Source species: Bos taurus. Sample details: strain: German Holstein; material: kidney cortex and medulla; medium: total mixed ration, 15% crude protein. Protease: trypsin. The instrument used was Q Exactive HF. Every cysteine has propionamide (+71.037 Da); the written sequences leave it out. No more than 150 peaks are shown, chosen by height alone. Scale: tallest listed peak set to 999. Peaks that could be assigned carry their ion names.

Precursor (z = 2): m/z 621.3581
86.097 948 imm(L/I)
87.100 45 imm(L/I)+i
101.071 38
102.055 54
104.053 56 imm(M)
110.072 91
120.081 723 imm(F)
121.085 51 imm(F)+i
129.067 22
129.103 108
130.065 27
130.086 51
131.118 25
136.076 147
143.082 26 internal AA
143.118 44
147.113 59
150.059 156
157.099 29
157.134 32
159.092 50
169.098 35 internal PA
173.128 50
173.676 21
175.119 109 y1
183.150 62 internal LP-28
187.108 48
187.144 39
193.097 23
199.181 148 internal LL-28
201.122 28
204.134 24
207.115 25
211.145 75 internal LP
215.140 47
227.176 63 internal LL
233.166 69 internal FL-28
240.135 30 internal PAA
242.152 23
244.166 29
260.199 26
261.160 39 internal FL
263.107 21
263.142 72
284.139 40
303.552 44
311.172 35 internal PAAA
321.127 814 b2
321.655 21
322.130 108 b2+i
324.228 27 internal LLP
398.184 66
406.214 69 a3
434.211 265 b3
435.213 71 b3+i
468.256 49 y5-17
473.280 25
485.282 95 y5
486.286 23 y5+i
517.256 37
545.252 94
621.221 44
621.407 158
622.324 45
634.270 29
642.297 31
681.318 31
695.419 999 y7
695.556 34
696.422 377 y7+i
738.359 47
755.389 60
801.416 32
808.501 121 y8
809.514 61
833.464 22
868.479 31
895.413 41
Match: (+42.01)-MFLLPLPAAAR, confident, 98%
Mods: acetylation on the N-terminus
Molecular formula: C59H96N14O13S
Error: +1.2 ppm
Matched intensity: 70%
Backbone bonds with an ion: 5 of 10
Residues the ladder does not order: M1-F2, P5-L6, P7-A10